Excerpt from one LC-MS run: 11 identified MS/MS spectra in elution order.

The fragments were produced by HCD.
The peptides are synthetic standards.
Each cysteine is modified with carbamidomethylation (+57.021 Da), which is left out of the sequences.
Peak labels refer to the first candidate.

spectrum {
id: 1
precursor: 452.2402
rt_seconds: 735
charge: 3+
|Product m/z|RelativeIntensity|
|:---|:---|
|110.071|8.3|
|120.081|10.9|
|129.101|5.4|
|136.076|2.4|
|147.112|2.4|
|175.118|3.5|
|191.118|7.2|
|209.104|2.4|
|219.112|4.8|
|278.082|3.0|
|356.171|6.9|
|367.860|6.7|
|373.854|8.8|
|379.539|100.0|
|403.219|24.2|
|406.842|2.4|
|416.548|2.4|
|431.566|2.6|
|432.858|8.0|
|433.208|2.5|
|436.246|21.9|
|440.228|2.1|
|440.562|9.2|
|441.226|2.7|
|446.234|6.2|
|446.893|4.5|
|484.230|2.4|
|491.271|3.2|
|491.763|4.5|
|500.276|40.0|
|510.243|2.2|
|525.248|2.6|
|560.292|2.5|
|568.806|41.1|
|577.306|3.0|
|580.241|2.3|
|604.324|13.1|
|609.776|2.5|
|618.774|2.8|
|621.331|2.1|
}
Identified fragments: imm H at 110.071; imm F at 120.081; y1 at 175.118; a2 at 191.118; b2 at 219.112; b3 at 356.171; y9+++ at 379.539; y10+++ at 403.219; p-H2O+++ at 446.234; y8-NH3++ at 491.763; y8++ at 500.276; y9-NH3++ at 560.292; y9++ at 568.806; y10++ at 604.324
Sequences that fit:
- FAHRQGQLQNR - highly likely
Intensity explained: 71%
Stretches of unproven order: R4-N10

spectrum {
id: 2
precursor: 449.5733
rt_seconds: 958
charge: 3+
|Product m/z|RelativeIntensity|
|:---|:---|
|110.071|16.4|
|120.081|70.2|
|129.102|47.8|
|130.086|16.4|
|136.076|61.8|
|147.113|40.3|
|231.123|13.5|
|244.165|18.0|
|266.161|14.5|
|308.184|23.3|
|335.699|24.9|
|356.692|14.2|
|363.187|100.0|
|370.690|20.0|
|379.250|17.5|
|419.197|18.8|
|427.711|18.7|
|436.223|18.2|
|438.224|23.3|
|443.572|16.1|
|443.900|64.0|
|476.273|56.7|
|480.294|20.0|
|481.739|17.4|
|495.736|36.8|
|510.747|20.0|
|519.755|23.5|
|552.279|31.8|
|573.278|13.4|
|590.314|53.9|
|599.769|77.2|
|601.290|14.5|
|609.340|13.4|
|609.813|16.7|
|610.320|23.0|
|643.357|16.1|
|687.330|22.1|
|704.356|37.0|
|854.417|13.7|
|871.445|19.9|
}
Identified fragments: imm H at 110.071; y1-H2O at 129.102; y1-NH3 at 130.086; imm Y at 136.076; y1 at 147.113; b2 at 266.161; y3 at 363.187; b6-NH3++ at 370.690; b3 at 379.250; b7-NH3++ at 427.711; b7++ at 436.223; p-H2O+++ at 443.572; p-NH3+++ at 443.900; y4 at 476.273; b4 at 480.294; y5 at 590.314; y10-NH3++ at 601.290; y10++ at 609.813; y10++ isotope at 610.320; b5 at 643.357; y6-NH3 at 687.330; y6 at 704.356; b7-NH3 at 854.417; b7 at 871.445
Sequences that fit:
- KHITYNNLSEK - almost certain
Intensity explained: 63%
Stretches of unproven order: S9-E10

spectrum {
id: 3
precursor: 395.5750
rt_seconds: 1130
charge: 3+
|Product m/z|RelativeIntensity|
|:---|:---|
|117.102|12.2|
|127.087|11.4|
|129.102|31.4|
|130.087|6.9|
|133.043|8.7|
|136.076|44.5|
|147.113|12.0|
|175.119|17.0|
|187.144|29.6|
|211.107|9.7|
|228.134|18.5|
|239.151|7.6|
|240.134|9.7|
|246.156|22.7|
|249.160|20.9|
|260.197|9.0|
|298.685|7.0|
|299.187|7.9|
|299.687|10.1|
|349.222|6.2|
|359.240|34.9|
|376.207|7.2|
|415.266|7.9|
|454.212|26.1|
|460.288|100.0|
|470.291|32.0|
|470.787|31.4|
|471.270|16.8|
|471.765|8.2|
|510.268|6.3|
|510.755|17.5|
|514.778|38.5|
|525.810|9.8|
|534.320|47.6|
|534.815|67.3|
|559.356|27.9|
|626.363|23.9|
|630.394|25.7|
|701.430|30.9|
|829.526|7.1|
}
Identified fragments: y1 at 175.119; b2-NH3 at 211.107; b2 at 228.134; y2 at 246.156; y3 at 359.240; y8++ at 415.266; y4 at 460.288; y9-NH3++ at 470.787; y10-H2O++ at 534.320; y10-NH3++ at 534.815; y5 at 559.356; b6 at 626.363; y6 at 630.394; y7 at 701.430; y8 at 829.526
Sequences that fit:
- VQQKAAVTLAR - almost certain
Intensity explained: 54%
Stretches of unproven order: V1-Q2

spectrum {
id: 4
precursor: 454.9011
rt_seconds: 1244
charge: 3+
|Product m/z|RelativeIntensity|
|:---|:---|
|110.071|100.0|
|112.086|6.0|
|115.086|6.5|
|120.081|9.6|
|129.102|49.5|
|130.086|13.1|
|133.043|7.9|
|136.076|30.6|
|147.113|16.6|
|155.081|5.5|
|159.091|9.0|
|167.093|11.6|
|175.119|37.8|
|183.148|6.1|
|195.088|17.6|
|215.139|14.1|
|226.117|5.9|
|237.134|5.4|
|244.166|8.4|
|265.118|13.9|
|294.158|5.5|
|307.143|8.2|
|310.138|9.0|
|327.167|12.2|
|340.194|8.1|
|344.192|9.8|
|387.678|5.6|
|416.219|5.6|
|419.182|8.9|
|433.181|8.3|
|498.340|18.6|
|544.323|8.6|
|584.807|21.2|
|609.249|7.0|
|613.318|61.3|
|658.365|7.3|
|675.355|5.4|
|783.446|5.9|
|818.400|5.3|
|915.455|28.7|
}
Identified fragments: imm H at 110.071; imm R-NH3 at 112.086; imm C(cam) at 133.043; int(GP) at 155.081; a2 at 167.093; y1 at 175.119; b2 at 195.088; b7++ at 433.181; y4 at 498.340; y9++ at 584.807; y10++ at 613.318; y5 at 658.365; y6 at 818.400; y7 at 915.455
Sequences that fit:
- HGPRPCCPLLR - almost certain
Intensity explained: 54%
Stretches of unproven order: P3-R4, P8-L10

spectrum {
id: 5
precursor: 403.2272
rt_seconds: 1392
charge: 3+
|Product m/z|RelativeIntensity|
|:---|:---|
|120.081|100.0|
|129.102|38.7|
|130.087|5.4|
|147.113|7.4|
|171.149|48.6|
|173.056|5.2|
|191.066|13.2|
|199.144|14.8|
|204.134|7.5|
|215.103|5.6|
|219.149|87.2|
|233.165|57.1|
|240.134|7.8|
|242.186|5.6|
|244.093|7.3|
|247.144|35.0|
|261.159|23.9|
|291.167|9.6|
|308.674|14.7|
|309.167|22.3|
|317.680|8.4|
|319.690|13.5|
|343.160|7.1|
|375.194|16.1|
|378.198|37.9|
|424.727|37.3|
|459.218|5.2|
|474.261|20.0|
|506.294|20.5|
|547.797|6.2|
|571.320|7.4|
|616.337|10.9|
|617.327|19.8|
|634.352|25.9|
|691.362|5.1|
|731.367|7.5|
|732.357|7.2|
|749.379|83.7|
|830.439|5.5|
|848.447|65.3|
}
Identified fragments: imm F at 120.081; y1-H2O at 129.102; y1-NH3 at 130.087; y1 at 147.113; int(VV-CO) at 171.149; int(VV) at 199.144; y2 at 204.134; int(VD) at 215.103; int(FV-CO) at 219.149; a2 at 233.165; int(DQ) at 244.093; int(FV) at 247.144; b2 at 261.159; y3 at 291.167; y6-H2O++ at 308.674; y6-NH3++ at 309.167; y6++ at 317.680; int(VDQ) at 343.160; y7++ at 375.194; y4 at 378.198; y8++ at 424.727; int(DQKS) at 459.218; y9++ at 474.261; y5 at 506.294; y10++ at 547.797; y6-H2O at 616.337; y6-NH3 at 617.327; y6 at 634.352; y7-H2O at 731.367; y7-NH3 at 732.357; y7 at 749.379; y8-H2O at 830.439; y8 at 848.447
Sequences that fit:
- IFVVDQKSSGK - almost certain
Intensity explained: 94%
Stretches of unproven order: none

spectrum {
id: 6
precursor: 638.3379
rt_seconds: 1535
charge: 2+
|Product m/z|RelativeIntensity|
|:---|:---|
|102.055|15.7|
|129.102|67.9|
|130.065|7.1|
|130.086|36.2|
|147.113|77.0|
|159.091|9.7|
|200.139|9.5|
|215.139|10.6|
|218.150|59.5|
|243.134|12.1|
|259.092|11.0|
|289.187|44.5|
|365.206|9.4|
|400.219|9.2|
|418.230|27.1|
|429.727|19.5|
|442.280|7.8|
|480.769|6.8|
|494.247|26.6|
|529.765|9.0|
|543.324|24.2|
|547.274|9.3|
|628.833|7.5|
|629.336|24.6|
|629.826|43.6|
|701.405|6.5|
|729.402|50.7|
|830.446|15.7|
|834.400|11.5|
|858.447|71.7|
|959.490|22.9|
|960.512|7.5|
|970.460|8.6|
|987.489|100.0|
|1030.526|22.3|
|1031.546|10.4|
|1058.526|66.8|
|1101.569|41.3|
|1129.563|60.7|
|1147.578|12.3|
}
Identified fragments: imm E at 102.055; y1-H2O at 129.102; y1-NH3 at 130.086; y1 at 147.113; imm W at 159.091; y2-H2O at 200.139; y2 at 218.150; int(EE) at 259.092; y3 at 289.187; b6++ at 365.206; y4-H2O at 400.219; y4 at 418.230; b7++ at 429.727; b4 at 442.280; b8++ at 494.247; b9++ at 529.765; b5 at 543.324; y5 at 547.274; p-H2O++ at 629.336; p-NH3++ at 629.826; a6 at 701.405; b6 at 729.402; a7 at 830.446; y7 at 834.400; b7 at 858.447; a8 at 959.490; b8-NH3 at 970.460; b8 at 987.489; a9 at 1030.526; b9 at 1058.526; a10 at 1101.569; b10 at 1129.563
Sequences that fit:
- RLATTWEEAAK - almost certain
Intensity explained: 93%
Stretches of unproven order: R1-T4

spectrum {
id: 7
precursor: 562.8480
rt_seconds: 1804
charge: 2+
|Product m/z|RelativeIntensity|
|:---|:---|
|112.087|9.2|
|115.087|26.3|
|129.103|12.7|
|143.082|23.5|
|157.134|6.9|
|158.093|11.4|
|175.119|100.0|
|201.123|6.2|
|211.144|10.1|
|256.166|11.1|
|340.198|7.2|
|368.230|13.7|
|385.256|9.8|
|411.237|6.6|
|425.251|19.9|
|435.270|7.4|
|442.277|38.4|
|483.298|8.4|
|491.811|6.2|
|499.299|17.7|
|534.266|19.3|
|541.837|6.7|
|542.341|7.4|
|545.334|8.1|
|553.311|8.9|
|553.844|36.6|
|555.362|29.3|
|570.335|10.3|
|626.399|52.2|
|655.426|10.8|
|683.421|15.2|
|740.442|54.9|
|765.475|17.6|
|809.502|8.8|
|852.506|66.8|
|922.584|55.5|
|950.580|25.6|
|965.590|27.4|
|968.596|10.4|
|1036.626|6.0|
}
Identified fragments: imm R-NH3 at 112.087; a2 at 115.087; b2 at 143.082; y1-NH3 at 158.093; y1 at 175.119; int(LS) at 201.123; int(PL) at 211.144; b3 at 256.166; y3-NH3 at 368.230; y3 at 385.256; y4-NH3 at 425.251; y8++ at 435.270; y4 at 442.277; y9-NH3++ at 483.298; y9++ at 491.811; b5 at 499.299; a6 at 542.341; b6-NH3 at 553.311; p-H2O++ at 553.844; y5 at 555.362; b6 at 570.335; y6 at 626.399; a7 at 655.426; b7 at 683.421; b8 at 740.442; y7-NH3 at 765.475; y8-NH3 at 852.506; a10 at 922.584; b10 at 950.580; y9-NH3 at 965.590; y10-NH3 at 1036.626
Sequences that fit:
- AALSRALGPLR - almost certain
Intensity explained: 90%
Stretches of unproven order: S4-R5, P9-L10

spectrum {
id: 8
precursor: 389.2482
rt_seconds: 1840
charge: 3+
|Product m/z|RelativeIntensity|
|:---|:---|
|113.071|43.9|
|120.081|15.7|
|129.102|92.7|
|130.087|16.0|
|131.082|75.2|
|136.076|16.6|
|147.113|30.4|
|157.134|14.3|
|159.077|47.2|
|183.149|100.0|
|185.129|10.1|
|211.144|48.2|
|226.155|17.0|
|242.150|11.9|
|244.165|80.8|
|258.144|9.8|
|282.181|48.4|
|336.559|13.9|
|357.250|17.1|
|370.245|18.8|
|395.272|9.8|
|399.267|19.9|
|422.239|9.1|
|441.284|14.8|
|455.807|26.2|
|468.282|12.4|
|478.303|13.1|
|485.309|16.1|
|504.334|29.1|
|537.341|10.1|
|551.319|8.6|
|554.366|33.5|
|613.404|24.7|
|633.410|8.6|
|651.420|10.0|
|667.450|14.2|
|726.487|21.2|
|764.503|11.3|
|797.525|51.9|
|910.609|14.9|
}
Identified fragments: y1-H2O at 129.102; y1-NH3 at 130.087; a2 at 131.082; y1 at 147.113; int(LA-CO) at 157.134; b2 at 159.077; int(PL-CO) at 183.149; int(LA) at 185.129; int(PL) at 211.144; y2-H2O at 226.155; int(QL) at 242.150; y2 at 244.165; int(PLA) at 282.181; y9+++ at 336.559; y3 at 357.250; int(LKQ) at 370.245; y7++ at 399.267; b5-H2O at 422.239; int(ALKQ) at 441.284; y8++ at 455.807; y4-NH3 at 468.282; y4 at 485.309; y9++ at 504.334; y5 at 613.404; int(PLALKQ) at 651.420; y6 at 726.487; y7 at 797.525; y8 at 910.609
Sequences that fit:
- GTPLALKQLPK - almost certain
Intensity explained: 82%
Stretches of unproven order: G1-T2

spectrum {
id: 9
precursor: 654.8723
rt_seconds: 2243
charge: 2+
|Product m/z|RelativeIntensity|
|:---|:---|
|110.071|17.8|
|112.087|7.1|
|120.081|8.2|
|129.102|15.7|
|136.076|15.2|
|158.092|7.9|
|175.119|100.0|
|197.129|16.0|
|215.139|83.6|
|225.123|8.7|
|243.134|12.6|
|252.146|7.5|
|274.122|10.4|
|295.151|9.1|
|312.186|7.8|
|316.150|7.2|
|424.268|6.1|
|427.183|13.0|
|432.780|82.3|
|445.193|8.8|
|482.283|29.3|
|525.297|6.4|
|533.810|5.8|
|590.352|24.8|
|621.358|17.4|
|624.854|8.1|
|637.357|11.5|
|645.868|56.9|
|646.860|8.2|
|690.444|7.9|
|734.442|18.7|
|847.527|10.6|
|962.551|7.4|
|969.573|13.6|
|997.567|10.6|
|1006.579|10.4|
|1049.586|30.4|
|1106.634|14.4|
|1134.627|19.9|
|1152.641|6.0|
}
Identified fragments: imm H at 110.071; imm R-NH3 at 112.087; y1-NH3 at 158.092; y1 at 175.119; a2 at 215.139; b2-H2O at 225.123; b2 at 243.134; y2-NH3 at 295.151; int(ISD) at 316.150; y7-NH3++ at 424.268; b4-H2O at 427.183; y7++ at 432.780; b4 at 445.193; y4 at 482.283; y9-NH3++ at 525.297; y9++ at 533.810; y10++ at 590.352; y5-NH3 at 621.358; p-H2O++ at 645.868; y6-NH3 at 734.442; y7-NH3 at 847.527; y8-NH3 at 962.551; a9 at 969.573; b9 at 997.567; y9-NH3 at 1049.586; a10 at 1106.634; b10 at 1134.627
Sequences that fit:
- EISDLLRGIHR - almost certain
Intensity explained: 83%
Stretches of unproven order: S3-D4, L5-R7, G8-I9

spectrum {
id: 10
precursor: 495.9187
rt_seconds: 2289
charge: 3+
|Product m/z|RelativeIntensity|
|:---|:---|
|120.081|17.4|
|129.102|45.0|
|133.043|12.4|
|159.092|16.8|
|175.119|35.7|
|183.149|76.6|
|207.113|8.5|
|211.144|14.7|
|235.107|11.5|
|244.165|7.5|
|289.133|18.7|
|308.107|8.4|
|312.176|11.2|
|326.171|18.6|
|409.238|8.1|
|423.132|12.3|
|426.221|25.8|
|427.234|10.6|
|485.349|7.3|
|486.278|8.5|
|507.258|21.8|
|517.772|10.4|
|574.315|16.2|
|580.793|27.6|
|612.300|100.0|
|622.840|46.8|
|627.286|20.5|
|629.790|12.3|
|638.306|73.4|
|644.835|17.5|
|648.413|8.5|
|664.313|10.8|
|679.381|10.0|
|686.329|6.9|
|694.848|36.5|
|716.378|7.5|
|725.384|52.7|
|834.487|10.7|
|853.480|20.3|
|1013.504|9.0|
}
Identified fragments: imm F at 120.081; imm C(cam) at 133.043; imm W at 159.092; y1 at 175.119; a2 at 183.149; b2 at 211.144; int(CK) at 289.133; int(FC) at 308.107; y2 at 312.176; b3 at 326.171; int(DFC) at 423.132; y3 at 426.221; y7++ at 507.258; y8++ at 580.793; y4 at 612.300; y9-NH3++ at 629.790; y9++ at 638.306; y10-NH3++ at 686.329; y10++ at 694.848; y5 at 725.384; y6 at 853.480; y7 at 1013.504
Sequences that fit:
- PIDFCKIWNHR - almost certain
Intensity explained: 70%
Stretches of unproven order: none

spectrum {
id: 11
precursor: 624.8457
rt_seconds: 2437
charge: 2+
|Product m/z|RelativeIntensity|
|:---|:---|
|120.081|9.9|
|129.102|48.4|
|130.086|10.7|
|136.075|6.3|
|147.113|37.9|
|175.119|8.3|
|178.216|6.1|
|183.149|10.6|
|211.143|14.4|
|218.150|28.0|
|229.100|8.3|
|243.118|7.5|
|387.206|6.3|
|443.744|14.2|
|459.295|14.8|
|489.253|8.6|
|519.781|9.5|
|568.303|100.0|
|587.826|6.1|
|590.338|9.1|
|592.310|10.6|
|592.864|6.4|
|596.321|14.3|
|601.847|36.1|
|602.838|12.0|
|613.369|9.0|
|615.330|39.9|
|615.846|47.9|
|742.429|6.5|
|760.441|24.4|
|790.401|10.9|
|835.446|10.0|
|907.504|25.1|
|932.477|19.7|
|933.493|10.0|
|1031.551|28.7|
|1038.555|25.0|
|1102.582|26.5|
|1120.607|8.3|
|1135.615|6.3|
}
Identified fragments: imm F at 120.081; y1-H2O at 129.102; y1-NH3 at 130.086; y1 at 147.113; a2 at 183.149; b2 at 211.143; int(PM) at 229.100; y4 at 459.295; b4 at 489.253; y9++ at 519.781; y10++ at 568.303; y5 at 590.338; p-H2O++ at 615.846; y7-H2O at 742.429; y7 at 760.441; b7 at 790.401; y8 at 907.504; y9 at 1038.555; b10 at 1102.582; y10 at 1135.615
Sequences that fit:
- LPMFGIMPSKK - almost certain
Intensity explained: 61%
Stretches of unproven order: G5-I6, P8-K10